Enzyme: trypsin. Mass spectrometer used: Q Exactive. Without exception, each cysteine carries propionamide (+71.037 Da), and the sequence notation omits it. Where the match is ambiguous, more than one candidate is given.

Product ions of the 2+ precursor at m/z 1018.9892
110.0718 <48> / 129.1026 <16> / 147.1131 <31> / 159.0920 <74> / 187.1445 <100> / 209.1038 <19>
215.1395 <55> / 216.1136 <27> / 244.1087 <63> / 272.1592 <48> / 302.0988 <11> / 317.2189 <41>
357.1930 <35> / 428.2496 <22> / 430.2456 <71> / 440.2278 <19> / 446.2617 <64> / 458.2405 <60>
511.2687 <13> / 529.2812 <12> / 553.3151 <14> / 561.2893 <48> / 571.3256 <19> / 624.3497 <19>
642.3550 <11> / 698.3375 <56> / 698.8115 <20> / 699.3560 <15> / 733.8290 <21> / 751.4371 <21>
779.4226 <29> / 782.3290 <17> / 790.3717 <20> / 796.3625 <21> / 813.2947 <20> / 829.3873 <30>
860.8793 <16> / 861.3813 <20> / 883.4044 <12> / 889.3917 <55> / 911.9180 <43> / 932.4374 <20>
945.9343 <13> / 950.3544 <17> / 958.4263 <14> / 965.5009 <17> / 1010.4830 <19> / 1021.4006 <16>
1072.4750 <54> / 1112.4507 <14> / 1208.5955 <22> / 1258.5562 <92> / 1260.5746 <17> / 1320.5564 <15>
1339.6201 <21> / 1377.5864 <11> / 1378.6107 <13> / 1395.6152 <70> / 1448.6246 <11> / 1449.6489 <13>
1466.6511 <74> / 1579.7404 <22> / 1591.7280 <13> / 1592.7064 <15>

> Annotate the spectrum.
187.1445,a2
1258.5562,y10
159.0920,immonium W
1466.6511,y12
430.2456,a4
1395.6152,y11
446.2617,y4
244.1087,int GW
458.2405,b4
889.3917,b15++
215.1395,b2
1072.4750,y9
561.2893,y5
110.0718,immonium H
272.1592,b3
911.9180,y15++
317.2189,y3
357.1930,int IGW
147.1131,y1
829.3873,y7
779.4226,b7
216.1136,int GW-CO
1579.7404,y13
1208.5955,b10
428.2496,y4-H2O
733.8290,y12++
1339.6201,b11
796.3625,b13++
790.3717,y13++
861.3813,b14++ isotope
624.3497,b6-H2O
1010.4830,p-NH3++
209.1038,int AH
571.3256,b5
440.2278,b4-H2O
965.5009,b8
860.8793,b14++
129.1026,y1-H2O
958.4263,y8
553.3151,b5-H2O
945.9343,b16++
1591.7280,b13
883.4044,y14++
302.0988,int DEG

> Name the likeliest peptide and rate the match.
TIGWIAHWNEMHDEGIK
Reliability: 0.99